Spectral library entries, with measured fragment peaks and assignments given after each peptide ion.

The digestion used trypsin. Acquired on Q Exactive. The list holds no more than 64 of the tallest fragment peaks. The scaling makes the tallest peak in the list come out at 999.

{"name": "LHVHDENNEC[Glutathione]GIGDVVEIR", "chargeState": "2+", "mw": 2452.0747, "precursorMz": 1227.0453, "mz_array": [110.071, 122.235, 133.345, 139.478, 146.036, 153.072, 158.092, 166.061, 175.118, 186.996, 197.237, 208.342, 209.140, 233.592, 234.123, 237.136, 247.954, 251.150, 263.693, 280.968, 288.204, 321.082, 344.415, 350.219, 370.387, 375.235, 399.411, 399.470, 402.188, 417.246, 432.053, 445.210, 459.283, 468.789, 487.276, 504.276, 510.419, 516.311, 602.303, 615.382, 782.367, 787.432, 845.392, 957.535, 959.435, 987.904, 1037.456, 1052.436, 1081.983, 1088.476, 1090.491, 1101.969, 1154.017, 1162.519, 1209.538, 1218.043, 1365.609, 1722.738, 1838.718, 1839.699, 1851.785, 1852.753, 1966.775, 2103.844], "intensity_array": [203, 63, 72, 74, 91, 67, 74, 139, 999, 63, 75, 70, 69, 76, 92, 67, 95, 334, 96, 62, 130, 143, 257, 534, 156, 190, 70, 70, 104, 293, 87, 73, 103, 81, 256, 567, 66, 180, 421, 699, 92, 234, 90, 171, 68, 96, 89, 154, 70, 142, 364, 94, 105, 570, 143, 188, 92, 89, 97, 76, 65, 100, 81, 80], "assignment": ["H immonium", "", "", "", "", "", "y1-NH3", "", "y1", "", "", "", "int(HV-CO)", "", "", "int(HV)", "", "b2", "", "", "y2", "", "", "b3", "", "", "", "", "", "y3", "", "", "a4", "", "b4", "", "", "y4", "b5", "y5", "", "y7", "b7", "y9", "b8", "", "", "y16++", "", "b9", "", "y17++", "", "", "", "p-H2O++", "y10", "y13", "b14", "", "y14", "", "", "y16"]}
Confidence: 90%

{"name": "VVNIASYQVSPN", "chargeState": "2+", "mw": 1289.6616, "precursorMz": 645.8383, "mz_array": [101.071, 102.055, 103.834, 104.053, 110.071, 120.081, 122.260, 129.066, 129.102, 130.086, 133.060, 136.075, 139.496, 141.101, 143.117, 146.066, 147.112, 152.056, 153.098, 157.097, 160.078, 169.096, 169.133, 171.149, 172.115, 175.118, 185.091, 185.164, 187.107, 197.281, 199.143, 200.138, 201.123, 202.082, 207.113, 208.383, 213.087, 213.159, 217.137, 220.475, 228.134, 230.113, 233.625, 240.098, 248.010, 263.741, 281.046, 300.079, 313.187, 317.145, 321.149, 344.471, 361.198, 370.487, 398.276, 399.503, 426.274, 432.134, 460.218, 468.856, 478.225, 497.303, 573.275, 862.413], "intensity_array": [82, 37, 44, 77, 83, 71, 44, 51, 205, 71, 123, 150, 60, 39, 57, 60, 59, 41, 40, 77, 52, 62, 43, 165, 38, 185, 101, 53, 47, 46, 110, 95, 44, 165, 45, 55, 113, 44, 89, 57, 108, 999, 62, 47, 42, 65, 50, 71, 42, 67, 84, 169, 76, 106, 49, 97, 58, 61, 38, 47, 39, 38, 39, 49], "assignment": ["Q immonium", "", "", "", "", "", "", "", "", "", "y1", "Y immonium", "", "", "", "", "", "", "", "", "", "", "", "a2", "", "", "", "", "", "", "b2", "", "", "", "", "", "y2-NH3", "", "", "", "", "y2", "", "", "", "", "", "", "b3", "y3", "", "", "", "", "a4", "", "b4", "", "", "", "int(SYQV)", "b5", "", ""]}
Confidence: 99%

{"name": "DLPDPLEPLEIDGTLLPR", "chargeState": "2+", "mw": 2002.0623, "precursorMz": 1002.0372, "mz_array": [115.086, 129.102, 141.102, 175.118, 183.114, 183.148, 185.091, 201.123, 211.143, 213.086, 229.118, 243.134, 272.171, 310.139, 321.060, 326.170, 340.186, 344.410, 385.255, 395.229, 399.416, 405.213, 421.173, 423.223, 432.030, 440.252, 441.194, 451.219, 453.270, 455.211, 498.339, 520.236, 524.270, 534.256, 538.248, 540.304, 550.329, 552.265, 568.296, 612.355, 621.286, 649.283, 651.333, 656.407, 667.291, 752.383, 771.434, 780.375, 781.941, 786.391, 884.517, 887.979, 907.478, 958.438, 988.529, 1013.559, 1126.641, 1205.684, 1223.694, 1334.728, 1352.735, 1465.821, 1562.875, 1677.899], "intensity_array": [19, 17, 16, 47, 14, 200, 42, 169, 227, 371, 65, 16, 47, 24, 14, 21, 241, 24, 59, 66, 13, 12, 12, 171, 12, 16, 20, 15, 14, 96, 20, 12, 56, 18, 30, 14, 14, 345, 54, 46, 17, 13, 23, 159, 20, 13, 52, 52, 53, 125, 106, 54, 12, 15, 18, 70, 35, 17, 999, 26, 126, 25, 109, 21], "assignment": ["", "", "", "y1", "", "int(LP-CO)", "int(PD-CO)", "a2", "int(LP)", "int(PD)", "b2", "int(LE)", "y2", "int(PDP)", "", "b3", "int(PLE)", "", "y3", "", "", "", "", "int(LPDP)", "", "", "b4", "", "int(LEPL)", "int(DPLE)", "y4", "b5-H2O", "", "", "b5", "", "", "int(PDPLE)", "int(PLEID)", "y11++", "", "", "b6", "y6", "", "a7", "y7", "b7", "y14++", "", "y8", "y16++", "", "", "", "y9", "y10", "y11-H2O", "y11", "y12-H2O", "y12", "y13", "y14", "y15"]}
Confidence: 99%